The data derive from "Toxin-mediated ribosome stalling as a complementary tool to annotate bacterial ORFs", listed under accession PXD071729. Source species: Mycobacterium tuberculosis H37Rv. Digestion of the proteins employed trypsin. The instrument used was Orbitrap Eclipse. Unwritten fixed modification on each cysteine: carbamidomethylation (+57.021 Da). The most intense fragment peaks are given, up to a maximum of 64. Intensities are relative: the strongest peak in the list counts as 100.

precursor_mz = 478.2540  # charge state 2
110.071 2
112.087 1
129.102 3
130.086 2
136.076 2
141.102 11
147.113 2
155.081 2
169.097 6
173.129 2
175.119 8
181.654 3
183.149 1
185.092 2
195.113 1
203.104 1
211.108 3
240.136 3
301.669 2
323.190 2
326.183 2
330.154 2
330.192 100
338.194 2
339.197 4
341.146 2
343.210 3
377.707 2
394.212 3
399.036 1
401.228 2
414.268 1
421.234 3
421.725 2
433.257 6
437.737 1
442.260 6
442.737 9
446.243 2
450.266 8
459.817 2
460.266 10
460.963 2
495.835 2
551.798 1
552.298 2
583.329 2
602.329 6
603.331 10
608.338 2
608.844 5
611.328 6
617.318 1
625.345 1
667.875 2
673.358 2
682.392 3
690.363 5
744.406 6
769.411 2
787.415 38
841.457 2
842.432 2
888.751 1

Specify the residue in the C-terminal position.
Arginine, i.e. R.

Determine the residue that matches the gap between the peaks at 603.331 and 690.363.
With a residue mass of 87.032, serine (S) matches the gap of 87.032.

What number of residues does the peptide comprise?
9 residues.

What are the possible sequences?
APPSPYPAR, probability 99%

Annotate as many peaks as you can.
175.119 (y1), 343.210 (y3), 603.331 (y5), 690.363 (y6), 787.415 (y7), 394.212 (y7²⁺), 442.737 (y8²⁺), 169.097 (b2), 326.183 (y3-NH3), 769.411 (y7-H2O), 141.102 (a2), 112.087 (imm(R-NH3)), 136.076 (imm(Y))